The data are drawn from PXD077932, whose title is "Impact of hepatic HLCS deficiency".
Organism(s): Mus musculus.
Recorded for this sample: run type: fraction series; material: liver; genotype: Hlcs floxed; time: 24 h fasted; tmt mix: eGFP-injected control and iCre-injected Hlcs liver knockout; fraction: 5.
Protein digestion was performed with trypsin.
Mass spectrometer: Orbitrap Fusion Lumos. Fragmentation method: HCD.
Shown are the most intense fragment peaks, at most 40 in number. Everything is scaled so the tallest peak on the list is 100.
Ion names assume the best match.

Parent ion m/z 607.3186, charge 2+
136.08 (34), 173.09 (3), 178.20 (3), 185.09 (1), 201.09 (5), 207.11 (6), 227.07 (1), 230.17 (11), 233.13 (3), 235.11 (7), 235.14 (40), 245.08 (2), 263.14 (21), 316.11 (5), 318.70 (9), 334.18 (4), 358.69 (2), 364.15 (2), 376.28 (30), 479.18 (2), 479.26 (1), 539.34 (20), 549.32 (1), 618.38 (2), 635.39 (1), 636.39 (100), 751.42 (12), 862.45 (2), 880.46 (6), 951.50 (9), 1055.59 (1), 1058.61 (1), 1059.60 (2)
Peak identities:
immonium Y	136.08
int. AE-CO	173.09
int. AE	201.09
int. YA-CO	207.11
int. ED-H2O	227.07
cleaved tag	230.17
int. YA	235.11
a2	235.14
int. ED	245.08
b2	263.14
int. AED	316.11
b3	334.18
int. YAE	364.15
y1	376.28
int. YAED	479.18
y2	539.34
y3-H2O	618.38
y3	636.39
y4	751.42
y5-H2O	862.45
y5	880.46
y6	951.50
Interpretation: VYAEDPYK[+229.1629] (99%)
PTMs: a TMT 6/10/11-plex tag on K8; Theoretical neutral mass: 1212.6229 Da; Precursor error: -0.2 ppm; Backbone bonds with an ion: 6 of 7; Protein: Propionyl-CoA carboxylase alpha chain, mitochondrial (Pcca, Q91ZA3); Residues: 396-403; Organism: Mus musculus; Neutral mass: 1212.623 Da; Order taken from the database: V1-Y2